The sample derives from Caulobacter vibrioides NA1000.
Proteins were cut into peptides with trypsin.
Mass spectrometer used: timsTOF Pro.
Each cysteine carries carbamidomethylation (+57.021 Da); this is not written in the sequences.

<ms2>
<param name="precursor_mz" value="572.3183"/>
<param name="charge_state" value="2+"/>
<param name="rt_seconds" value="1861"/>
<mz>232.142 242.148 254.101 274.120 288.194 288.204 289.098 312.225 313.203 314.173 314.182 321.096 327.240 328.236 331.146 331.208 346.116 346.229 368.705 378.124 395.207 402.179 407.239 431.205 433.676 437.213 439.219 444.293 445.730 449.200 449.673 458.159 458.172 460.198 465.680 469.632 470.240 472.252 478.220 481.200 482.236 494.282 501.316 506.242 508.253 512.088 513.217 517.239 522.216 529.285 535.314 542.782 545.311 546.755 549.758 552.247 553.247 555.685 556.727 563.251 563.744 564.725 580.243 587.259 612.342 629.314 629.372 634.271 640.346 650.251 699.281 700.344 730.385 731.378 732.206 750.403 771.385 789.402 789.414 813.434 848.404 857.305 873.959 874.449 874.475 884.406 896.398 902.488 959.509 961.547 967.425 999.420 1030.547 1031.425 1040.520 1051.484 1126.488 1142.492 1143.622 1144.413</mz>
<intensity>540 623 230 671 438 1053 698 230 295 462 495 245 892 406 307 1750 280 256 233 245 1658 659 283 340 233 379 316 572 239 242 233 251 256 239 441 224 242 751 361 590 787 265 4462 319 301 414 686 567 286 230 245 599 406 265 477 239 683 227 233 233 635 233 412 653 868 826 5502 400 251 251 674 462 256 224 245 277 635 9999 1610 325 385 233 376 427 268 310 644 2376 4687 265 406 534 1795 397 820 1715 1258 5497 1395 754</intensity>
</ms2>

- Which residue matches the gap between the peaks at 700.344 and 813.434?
  That is a gap of 113.090, so it matches leucine or isoleucine (L/I) (residue mass 113.084).

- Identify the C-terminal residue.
  The residue is arginine (R).

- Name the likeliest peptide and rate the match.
  1) LAGICQGIVGR [near certain]

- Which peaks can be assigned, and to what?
  232.142: y2, 242.148: b3, 274.120: internal IC, 289.098: internal CQ, 314.182: y3-NH3, 331.146: internal GIC, 331.208: y3, 346.116: internal CQG, 395.207: y7²⁺, 402.179: internal ICQ, 444.293: y4, 501.316: y5, 612.342: y6-NH3, 629.372: y6, 700.344: b7, 789.402: y7, 813.434: b8, 902.488: y8, 959.509: y9, 1030.547: y10

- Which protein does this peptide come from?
  Phosphotransferase family protein (CCNA_00301, A0A0H3C4Z9), residues 316 to 326.

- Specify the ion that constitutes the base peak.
  The peak at m/z 789.402 is the ion y7, which here means the last 7 residues (CQGIVGR), charge 1+.